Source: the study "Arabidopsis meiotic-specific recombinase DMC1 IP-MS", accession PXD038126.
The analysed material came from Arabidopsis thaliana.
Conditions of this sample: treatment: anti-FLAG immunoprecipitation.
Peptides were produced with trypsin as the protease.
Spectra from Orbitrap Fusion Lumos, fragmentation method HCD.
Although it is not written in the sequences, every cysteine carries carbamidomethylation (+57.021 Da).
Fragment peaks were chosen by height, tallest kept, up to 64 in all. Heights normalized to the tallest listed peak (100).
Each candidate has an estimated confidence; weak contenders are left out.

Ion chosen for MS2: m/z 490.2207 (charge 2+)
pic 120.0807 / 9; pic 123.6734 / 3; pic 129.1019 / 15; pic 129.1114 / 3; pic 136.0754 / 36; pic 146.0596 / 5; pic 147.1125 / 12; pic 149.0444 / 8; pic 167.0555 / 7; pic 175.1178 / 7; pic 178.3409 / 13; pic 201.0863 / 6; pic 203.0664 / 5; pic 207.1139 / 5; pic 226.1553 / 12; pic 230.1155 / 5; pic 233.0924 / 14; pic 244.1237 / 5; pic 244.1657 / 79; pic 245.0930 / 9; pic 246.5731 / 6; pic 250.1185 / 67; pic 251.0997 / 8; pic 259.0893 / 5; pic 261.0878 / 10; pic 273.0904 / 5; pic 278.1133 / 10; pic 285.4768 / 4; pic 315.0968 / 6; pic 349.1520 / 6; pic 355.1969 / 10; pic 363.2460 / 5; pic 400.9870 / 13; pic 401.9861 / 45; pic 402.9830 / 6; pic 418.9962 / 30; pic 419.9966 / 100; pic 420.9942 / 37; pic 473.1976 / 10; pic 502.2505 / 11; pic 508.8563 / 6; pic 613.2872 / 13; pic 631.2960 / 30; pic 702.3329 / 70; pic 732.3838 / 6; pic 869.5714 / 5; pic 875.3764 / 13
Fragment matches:
147.1125 y1 +K
244.1657 y2 +P
502.2505 y4 +EE
631.2960 y5 +E
702.3329 y6 +A
278.1133 b2 +NY
349.1520 b3 +A
129.1019 y1-H2O
226.1553 y2-H2O
355.1969 y3-H2O
613.2872 y5-H2O
261.0878 b2-NH3
250.1185 a2
201.0863 internal-AE
136.0754 imm Y
Best hit: NYAEEEPK (almost certain, 99%)
Elemental formula: C42H62N10O17
Calculated mass: 978.4294 Da
Share of listed intensity explained: 49%
Bond coverage: 5 of 7
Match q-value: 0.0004
Precursor neutral mass: 978.427 Da